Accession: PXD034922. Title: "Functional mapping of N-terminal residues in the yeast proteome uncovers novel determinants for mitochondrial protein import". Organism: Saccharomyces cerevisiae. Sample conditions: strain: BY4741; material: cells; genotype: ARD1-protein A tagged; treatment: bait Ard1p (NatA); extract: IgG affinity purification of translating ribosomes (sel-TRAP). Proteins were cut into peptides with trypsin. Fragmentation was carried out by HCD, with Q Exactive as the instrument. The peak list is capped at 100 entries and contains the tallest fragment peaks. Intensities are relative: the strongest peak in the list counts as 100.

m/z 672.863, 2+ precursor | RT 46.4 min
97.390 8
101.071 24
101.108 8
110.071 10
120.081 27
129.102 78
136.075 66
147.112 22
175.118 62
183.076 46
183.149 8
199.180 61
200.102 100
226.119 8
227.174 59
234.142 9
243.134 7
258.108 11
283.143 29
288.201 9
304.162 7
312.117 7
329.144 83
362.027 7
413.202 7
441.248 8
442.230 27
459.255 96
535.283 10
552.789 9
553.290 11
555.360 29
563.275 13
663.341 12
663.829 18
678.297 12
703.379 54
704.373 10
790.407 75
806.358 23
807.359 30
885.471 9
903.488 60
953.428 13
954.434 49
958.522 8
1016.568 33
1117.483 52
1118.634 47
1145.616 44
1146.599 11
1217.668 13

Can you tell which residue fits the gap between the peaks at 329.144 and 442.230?
Gap of 113.086 observed, consistent with residue mass 113.084 for leucine or isoleucine (L/I).

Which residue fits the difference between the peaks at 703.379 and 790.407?
The peaks are 87.028 apart, matching serine (S) with residue mass 87.032.

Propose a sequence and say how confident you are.
* AQEILSPFPQSK, 0.99

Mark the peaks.
200.102 is b2; 459.255 is y4; 329.144 is b3; 129.102 is y1-H2O; 790.407 is y7; 199.180 is internal IL-CO; 903.488 is y8; 227.174 is internal IL; 703.379 is y6; 183.076 is b2-NH3; 1145.616 is y10; 1016.568 is y9; 442.230 is b4; 120.081 is imm(F); 101.071 is imm(Q); 147.112 is y1; 258.108 is internal QE; 885.471 is y8-H2O; 234.142 is y2; 441.248 is y4-H2O; 226.119 is internal PQ; 101.108 is imm(K); 312.117 is b3-NH3; 243.134 is internal EI

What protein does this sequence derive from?
Putative RNA-binding protein involved in heterochromatin assembly (NRP1, P32770), residues 340 to 351.

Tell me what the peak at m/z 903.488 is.
For m/z 903.488, the assignment is y8: the last 8 residues (LSPFPQSK), charge 1+.

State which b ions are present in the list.
b2, b3 and b4.

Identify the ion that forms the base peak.
For m/z 200.102, the assignment is b2: the first 2 residues (AQ), charge 1+.